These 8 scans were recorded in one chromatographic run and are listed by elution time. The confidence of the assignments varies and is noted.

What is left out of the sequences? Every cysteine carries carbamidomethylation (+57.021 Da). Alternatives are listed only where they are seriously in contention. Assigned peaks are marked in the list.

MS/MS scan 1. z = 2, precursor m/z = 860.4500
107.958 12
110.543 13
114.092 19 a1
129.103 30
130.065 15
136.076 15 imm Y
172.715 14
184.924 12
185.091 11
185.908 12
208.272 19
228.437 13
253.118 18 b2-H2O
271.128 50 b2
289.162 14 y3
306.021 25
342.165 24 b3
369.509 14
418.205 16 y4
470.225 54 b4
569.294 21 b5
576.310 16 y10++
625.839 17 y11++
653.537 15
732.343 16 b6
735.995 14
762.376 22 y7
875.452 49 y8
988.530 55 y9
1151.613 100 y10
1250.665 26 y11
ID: [Acetyl]-VEAQVYILSKEEGGR - high
Mass error: +0.9 ppm
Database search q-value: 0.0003
Source protein: Elongation factor Tu, mitochondrial (TUFM, P49411)
Precursor neutral mass: 1718.885 Da
Residues the ladder does not order: V1-E2, S9-E11, G13-R15

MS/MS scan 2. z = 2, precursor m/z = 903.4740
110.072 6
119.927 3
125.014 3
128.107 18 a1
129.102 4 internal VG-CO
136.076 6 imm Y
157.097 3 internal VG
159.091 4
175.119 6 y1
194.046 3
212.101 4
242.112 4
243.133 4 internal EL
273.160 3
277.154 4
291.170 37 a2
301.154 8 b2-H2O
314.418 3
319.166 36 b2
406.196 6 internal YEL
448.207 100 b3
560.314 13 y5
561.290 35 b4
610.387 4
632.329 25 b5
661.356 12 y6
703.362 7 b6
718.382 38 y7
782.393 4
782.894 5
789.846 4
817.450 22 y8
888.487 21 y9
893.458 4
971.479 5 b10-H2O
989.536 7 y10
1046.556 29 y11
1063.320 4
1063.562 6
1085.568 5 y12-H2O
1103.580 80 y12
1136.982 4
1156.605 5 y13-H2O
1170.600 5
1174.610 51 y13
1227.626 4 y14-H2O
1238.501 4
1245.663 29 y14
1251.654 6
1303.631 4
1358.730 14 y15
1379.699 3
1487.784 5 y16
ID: [Acetyl]-IYELAAGGTAVGTGLNTR - high
Mass error: +0.8 ppm
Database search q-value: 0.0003
Source protein: Fumarate hydratase, mitochondrial (FH, P07954)
Precursor neutral mass: 1804.933 Da
Residues the ladder does not order: I1-Y2, G14-T17

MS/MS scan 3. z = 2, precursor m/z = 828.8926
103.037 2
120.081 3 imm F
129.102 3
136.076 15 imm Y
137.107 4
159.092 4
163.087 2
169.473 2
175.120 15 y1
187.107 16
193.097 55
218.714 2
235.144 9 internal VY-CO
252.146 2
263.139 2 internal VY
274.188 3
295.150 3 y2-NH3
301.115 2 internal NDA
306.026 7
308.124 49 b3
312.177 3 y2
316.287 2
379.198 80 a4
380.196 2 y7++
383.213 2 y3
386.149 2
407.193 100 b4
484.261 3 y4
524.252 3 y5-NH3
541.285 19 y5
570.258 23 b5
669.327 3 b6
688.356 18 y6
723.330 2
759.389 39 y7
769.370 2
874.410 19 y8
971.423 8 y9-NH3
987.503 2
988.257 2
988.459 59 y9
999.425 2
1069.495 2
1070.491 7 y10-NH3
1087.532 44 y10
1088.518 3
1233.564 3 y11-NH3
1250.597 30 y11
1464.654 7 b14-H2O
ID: LGDVYVNDAFGTAHR with a sodium ion in place of a proton (+21.982 Da); the site is not settled - high
Precursor neutral mass: 1655.771 Da

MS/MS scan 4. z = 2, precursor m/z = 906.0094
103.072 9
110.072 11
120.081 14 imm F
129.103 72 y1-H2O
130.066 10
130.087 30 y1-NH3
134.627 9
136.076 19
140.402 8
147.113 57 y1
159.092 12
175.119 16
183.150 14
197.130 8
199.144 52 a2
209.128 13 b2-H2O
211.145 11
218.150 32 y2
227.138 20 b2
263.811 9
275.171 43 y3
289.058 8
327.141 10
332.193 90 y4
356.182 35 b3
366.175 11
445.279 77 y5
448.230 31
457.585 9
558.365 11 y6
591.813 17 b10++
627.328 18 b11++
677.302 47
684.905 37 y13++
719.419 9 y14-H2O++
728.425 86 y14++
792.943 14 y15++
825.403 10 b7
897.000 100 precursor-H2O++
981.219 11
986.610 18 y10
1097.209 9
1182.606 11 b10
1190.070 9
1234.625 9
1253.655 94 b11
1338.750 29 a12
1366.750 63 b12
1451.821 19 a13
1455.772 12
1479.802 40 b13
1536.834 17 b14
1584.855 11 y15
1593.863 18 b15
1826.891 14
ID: [Acetyl]-ALESPERPFLAILGGAK - moderate
Precursor neutral mass: 1810.004 Da

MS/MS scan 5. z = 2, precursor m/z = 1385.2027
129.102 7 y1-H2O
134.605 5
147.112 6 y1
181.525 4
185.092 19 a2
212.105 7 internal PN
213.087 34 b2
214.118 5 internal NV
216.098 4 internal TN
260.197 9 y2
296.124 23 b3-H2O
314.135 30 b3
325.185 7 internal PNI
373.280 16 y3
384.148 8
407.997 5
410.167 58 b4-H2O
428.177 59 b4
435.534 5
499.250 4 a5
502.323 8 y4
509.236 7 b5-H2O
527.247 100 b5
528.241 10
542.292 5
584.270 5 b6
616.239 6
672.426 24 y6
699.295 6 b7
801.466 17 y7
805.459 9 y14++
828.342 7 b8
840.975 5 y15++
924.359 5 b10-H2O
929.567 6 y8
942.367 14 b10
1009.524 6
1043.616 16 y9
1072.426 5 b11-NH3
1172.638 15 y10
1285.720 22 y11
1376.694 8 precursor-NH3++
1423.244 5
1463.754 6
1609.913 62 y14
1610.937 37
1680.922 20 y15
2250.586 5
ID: [Delta:H(2)C(2)]-DATNVGDEGGFAPNILENKEGLELLK - high
Mass error: +1.4 ppm
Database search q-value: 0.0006
Source protein: Alpha-enolase (ENO1, P06733)
Precursor neutral mass: 2768.391 Da
Residues the ladder does not order: D1-A2, P13-I15, G21-L22

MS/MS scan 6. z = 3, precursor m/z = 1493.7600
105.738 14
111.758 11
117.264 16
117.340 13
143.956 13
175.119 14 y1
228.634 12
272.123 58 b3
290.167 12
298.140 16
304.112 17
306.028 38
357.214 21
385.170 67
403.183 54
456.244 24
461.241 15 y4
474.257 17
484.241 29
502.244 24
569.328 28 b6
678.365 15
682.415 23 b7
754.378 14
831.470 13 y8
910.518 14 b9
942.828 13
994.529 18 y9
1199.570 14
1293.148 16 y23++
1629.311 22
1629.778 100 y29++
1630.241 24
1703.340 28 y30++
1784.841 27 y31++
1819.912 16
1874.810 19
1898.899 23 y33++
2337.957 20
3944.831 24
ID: DVGILALEVYFPAQYVDQTDLEKYN[Deamidated]NVEAGKYTVGLGQTR as its M+1 isotope - low or DVGILALEVYFPAQYVDQTDLEKYNN[Deamidated]VEAGKYTVGLGQTR as its M+1 isotope - very low or DVGILALEVYFPAQYVDQ[Deamidated]TDLEKYNNVEAGKYTVGLGQTR as its M+1 isotope - very low
Source protein: Hydroxymethylglutaryl-CoA synthase, mitochondrial (HMGCS2, P54868)
Precursor neutral mass: 4478.258 Da (M+1 peak)

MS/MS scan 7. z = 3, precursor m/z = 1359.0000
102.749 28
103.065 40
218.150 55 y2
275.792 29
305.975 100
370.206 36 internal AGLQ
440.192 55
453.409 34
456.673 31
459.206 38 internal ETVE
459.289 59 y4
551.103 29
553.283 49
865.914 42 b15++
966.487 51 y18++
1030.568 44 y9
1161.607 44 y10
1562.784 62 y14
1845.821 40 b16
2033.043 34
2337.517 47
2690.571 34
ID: LTELETAVRCDQDAQN[Deamidated]PLSAGLQGACLMETVELLQAK as its M+1 isotope - low or LTELETAVRCDQDAQ[Deamidated]NPLSAGLQGACLMETVELLQAK as its M+1 isotope - very low or LTELETAVRCDQ[Deamidated]DAQNPLSAGLQGACLMETVELLQAK as its M+1 isotope - very low
Precursor neutral mass: 4073.978 Da (M+1 peak)

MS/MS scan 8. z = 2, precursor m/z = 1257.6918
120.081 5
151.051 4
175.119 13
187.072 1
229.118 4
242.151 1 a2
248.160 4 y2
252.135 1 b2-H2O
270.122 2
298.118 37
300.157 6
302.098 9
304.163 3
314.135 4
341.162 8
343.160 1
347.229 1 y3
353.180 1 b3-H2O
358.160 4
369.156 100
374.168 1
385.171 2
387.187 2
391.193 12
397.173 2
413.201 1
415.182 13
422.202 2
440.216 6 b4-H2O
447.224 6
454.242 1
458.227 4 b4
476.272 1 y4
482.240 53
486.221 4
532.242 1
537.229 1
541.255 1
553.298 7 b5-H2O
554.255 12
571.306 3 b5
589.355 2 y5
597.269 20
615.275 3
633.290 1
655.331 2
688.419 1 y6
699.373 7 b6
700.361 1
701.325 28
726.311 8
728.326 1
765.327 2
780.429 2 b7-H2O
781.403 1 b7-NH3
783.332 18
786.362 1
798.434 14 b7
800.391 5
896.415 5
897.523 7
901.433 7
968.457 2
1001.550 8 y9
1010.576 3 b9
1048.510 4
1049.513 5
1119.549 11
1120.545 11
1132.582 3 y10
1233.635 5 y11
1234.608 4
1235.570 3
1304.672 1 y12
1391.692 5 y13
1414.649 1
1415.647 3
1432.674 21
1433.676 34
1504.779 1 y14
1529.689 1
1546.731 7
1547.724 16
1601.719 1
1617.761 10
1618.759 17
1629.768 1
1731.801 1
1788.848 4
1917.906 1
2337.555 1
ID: [Acetyl]-LNTSIQVVLLSATMPTDVLEVTK - low
Precursor neutral mass: 2513.369 Da

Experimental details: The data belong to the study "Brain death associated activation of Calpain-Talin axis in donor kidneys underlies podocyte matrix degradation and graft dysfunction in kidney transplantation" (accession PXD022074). Sample organism: Homo sapiens. The sample: run type: fraction series; material: kidney cortex biopsy, pooled; fraction: gel slice 14. enzyme=trypsin. Instrument = Q Exactive HF.